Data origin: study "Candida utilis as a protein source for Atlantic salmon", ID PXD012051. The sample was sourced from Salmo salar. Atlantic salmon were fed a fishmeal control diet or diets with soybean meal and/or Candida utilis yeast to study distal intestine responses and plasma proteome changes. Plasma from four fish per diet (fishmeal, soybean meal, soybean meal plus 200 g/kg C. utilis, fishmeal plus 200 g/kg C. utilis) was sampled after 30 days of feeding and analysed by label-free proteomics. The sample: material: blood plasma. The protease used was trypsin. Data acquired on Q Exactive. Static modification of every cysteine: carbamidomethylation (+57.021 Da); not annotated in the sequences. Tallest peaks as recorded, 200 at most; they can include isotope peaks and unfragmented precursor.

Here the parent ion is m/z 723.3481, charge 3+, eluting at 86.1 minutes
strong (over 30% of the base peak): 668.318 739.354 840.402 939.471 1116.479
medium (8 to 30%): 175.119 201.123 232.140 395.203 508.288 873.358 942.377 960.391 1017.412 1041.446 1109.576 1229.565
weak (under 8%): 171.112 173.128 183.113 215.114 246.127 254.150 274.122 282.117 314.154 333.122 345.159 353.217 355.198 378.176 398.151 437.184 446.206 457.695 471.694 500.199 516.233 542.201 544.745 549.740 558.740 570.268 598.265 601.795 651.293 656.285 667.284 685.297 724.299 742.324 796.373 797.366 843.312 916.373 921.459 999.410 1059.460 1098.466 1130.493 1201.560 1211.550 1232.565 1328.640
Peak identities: 171.112 internal GL | 173.128 a2 | 175.119 y1 | 183.113 b2-H2O | 201.123 b2 | 215.114 y2-NH3 | 232.140 y2 | 246.127 internal CL-CO | 274.122 internal CL | 282.117 internal HSG | 314.154 b3-H2O | 333.122 internal TAC | 345.159 internal ACL | 378.176 y3-NH3 | 395.203 y3 | 398.151 internal MEH | 437.184 b8++ | 446.206 internal TACL | 471.694 b9-H2O++ | 508.288 y4 | 549.740 b11-H2O++ | 558.740 b11++ | 570.268 a5 | 598.265 b5 | 651.293 y5-NH3 | 667.284 b6-H2O | 668.318 y5 | 685.297 b6 | 739.354 y6 | 742.324 b7 | 840.402 y7 | 873.358 b8 | 921.459 y8-H2O | 939.471 y8 | 942.377 b9-H2O | 960.391 b9 | 1041.446 b10-H2O | 1059.460 b10 | 1098.466 b11-H2O | 1109.576 y10 | 1116.479 b11 | 1211.550 b12-H2O | 1229.565 b12 | 1328.640 b13
Candidate peptides:
* VTMEHSGMSVGLVTACLYGR [confident]
Molecular formula: C91H150N26O29S3
Theoretical neutral mass: 2167.0224 Da
Mass error: +0.0 ppm
Matched intensity: 90%
Backbone bonds with an ion: 16 of 19
Protein: Biotinidase-like (LOC123730898, A0ABM3E298)
Position in protein: 105-124
Neutral mass: 2167.022 Da
Stretches of unproven order: V1-T2, M3-H5